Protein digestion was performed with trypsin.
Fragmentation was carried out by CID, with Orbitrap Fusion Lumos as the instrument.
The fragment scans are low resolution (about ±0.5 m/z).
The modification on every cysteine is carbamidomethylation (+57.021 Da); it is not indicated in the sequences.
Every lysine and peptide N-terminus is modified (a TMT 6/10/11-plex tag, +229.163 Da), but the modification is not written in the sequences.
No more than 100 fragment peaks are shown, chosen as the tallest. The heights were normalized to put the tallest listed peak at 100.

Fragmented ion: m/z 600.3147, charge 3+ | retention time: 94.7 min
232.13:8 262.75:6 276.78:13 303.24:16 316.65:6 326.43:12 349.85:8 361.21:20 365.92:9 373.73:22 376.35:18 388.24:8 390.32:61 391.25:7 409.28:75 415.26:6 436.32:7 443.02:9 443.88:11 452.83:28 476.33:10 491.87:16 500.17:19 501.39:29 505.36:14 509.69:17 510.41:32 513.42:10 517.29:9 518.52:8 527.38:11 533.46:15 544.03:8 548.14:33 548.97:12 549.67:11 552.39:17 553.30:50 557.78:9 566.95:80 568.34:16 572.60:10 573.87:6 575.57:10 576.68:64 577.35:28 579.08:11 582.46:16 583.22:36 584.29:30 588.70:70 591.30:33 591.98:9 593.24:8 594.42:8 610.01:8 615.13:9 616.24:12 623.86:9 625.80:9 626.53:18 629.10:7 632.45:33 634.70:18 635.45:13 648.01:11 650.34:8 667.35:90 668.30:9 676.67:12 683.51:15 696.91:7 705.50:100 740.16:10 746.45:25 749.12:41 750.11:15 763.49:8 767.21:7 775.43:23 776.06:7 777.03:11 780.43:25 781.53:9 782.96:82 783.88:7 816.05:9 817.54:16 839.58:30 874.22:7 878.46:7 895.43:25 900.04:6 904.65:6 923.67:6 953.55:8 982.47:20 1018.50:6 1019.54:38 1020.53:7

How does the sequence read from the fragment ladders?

The neutral mass calculated from the precursor m/z 600.3147 and charge 3+ is 1797.922 Da.

y ions in order from the C-terminus, measured from water plus a proton (19.018):
y2 232.13: +213.11 = a gap, perhaps G + R, or N + V
y3 303.24: +71.11 = A
y4 390.32: +87.08 = S
y5 553.30: +162.98 = Y
y6 667.35: +114.05 = N
y7 780.43: +113.08 = L/I
y8 895.43: +115.00 = D
y9 982.47: +87.04 = S
Step from the last y ion to MH+: 816.46 = unidentified residues

b ladder from the N-terminus, baseline proton = 1.007:
b2 476.33: +475.32 = a gap, perhaps D + M, or F + V, or M(+15.99) + V, after taking off the terminal +229.16
b 632.45: +156.12 = a gap, perhaps R, or G + V
b 746.45: +114.00 = N
b 817.54: +71.09 = A
b 904.65: +87.11 = S
b 1019.54: +114.89 = D

From these steps alone: [gap 475.32][gap 156.12]NASDLNYSA[gap 213.11]. Any L could be I.

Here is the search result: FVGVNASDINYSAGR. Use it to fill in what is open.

- [+229.1629]-FV: calculated 475.300, observed 475.32
- GV: calculated 156.090, observed 156.12
- GR: calculated 213.123, observed 213.11
The peptide's calculated mass is 1797.921 Da.

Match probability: 0.99
Fragment annotation: 232.13 = y2, 303.24 = y3, 390.32 = y4, 553.30 = y5, 667.35 = y6, 780.43 = y7, 895.43 = y8, 982.47 = y9, 491.87 = y9++, 527.38 = y10++, 476.33 = b2, 632.45 = b4, 746.45 = b5, 817.54 = b6, 904.65 = b7, 452.83 = b7++, 1019.54 = b8, 510.41 = b8++, 566.95 = b9++, 623.86 = b10++, 705.50 = b11++, 749.12 = b12++, 650.34 = y6-NH3, 878.46 = y8-NH3, 505.36 = a3, 391.25 = y4 iso1, 668.30 = y6 iso1, 781.53 = y7 iso1, 1020.53 = b8 iso1